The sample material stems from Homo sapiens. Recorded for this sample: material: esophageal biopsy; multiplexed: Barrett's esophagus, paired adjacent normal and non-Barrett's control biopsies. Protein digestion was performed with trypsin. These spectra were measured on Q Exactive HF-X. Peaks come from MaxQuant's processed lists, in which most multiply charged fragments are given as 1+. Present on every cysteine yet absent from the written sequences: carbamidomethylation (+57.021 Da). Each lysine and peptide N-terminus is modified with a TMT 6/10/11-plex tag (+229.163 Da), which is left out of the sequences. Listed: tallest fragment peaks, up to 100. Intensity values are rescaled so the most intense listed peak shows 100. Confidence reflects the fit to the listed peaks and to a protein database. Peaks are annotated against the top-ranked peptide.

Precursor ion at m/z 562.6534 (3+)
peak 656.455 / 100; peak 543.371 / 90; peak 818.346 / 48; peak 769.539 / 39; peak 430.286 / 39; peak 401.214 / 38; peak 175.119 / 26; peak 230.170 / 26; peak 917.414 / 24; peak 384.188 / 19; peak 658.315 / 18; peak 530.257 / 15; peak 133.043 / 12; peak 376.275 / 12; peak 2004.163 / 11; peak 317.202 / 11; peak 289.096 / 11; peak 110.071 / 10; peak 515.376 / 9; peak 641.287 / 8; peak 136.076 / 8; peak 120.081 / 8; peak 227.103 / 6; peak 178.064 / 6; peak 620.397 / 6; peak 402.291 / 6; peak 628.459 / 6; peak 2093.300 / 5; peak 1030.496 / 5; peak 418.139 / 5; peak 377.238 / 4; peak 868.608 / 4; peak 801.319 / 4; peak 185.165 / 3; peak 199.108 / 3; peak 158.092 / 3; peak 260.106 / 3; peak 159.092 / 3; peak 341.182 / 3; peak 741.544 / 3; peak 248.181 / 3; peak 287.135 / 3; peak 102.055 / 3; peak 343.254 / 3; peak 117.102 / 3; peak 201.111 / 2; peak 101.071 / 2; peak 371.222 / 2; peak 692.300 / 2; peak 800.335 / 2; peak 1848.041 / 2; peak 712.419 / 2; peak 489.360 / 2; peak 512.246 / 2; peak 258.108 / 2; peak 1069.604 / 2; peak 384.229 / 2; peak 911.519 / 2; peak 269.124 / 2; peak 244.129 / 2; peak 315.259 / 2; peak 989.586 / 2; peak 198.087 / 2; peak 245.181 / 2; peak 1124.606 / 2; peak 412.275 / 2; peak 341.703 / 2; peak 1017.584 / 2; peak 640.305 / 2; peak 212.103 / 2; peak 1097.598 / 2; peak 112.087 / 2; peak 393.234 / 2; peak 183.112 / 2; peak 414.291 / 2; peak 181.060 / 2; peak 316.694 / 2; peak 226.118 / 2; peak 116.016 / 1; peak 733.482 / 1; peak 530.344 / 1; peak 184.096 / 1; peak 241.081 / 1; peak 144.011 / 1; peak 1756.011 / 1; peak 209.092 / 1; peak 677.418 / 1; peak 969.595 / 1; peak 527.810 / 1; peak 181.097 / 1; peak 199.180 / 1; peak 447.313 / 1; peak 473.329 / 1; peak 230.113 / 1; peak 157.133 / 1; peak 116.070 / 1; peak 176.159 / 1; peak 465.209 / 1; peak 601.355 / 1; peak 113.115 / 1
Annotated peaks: y1 175.119, y3 401.214, y3^2+ 201.111, y4 530.257, y5 658.315, y6 818.346, y7 917.414, y8 1030.496, b1 317.202, b2 430.286, b3 543.371, b4 656.455, b5 769.539, b6 868.608, y1-NH3 158.092, y2-NH3 287.135, y3-NH3 384.188, y4-H2O 512.246, y5-H2O 640.305, y5-NH3 641.287, y6-H2O 800.335, y6-NH3 801.319, b2-H2O 412.275, a2 402.291, a3 515.376, a4 628.459, a5 741.544, internal-EP-CO 199.108, internal-EP-H2O 209.092, internal-EP 227.103, internal-QE-CO 230.113, internal-QE 258.108, internal-VC 260.106, internal-CQ 289.096, internal-CQE 418.139, Imm-Q 101.071, Imm-E 102.055, Imm-R-NH3 112.087, Imm-C(cam) 133.043, whole tag 230.170
What it could be:
1. SLLLLVCQEPER (near certain)
Mods: only the fixed ones; Formula: C71[13C]4H129N18[15N]O22S; Calculated monoisotopic mass: 1684.9385 Da; Matched intensity: 79%; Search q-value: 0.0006; Precursor neutral mass: 1684.938 Da; Order not shown by the fragments: P10-E11